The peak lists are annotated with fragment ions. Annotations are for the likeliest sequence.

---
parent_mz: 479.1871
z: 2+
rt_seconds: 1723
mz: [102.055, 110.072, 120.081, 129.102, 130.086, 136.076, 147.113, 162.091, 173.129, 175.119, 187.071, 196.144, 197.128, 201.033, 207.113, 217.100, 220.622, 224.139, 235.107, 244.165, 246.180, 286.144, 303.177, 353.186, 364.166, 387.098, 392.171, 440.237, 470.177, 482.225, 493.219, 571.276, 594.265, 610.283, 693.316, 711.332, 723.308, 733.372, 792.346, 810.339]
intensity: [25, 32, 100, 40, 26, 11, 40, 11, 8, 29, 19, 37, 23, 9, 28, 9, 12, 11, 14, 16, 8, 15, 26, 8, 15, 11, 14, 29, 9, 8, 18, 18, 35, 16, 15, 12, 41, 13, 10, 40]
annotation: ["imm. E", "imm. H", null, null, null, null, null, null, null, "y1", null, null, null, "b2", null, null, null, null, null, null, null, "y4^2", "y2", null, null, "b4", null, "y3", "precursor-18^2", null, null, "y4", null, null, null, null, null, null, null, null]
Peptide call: C[+39.9949]GGEMHQR
Reliability: 75%
Next best: none

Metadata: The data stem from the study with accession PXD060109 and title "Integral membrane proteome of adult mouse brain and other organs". Sampled organism(s): Mus musculus. Conditions of this sample: genotype: wild type; material: kidney; extract: integral membrane fraction (carbonate-extracted); time: adult. For digestion, trypsin was used.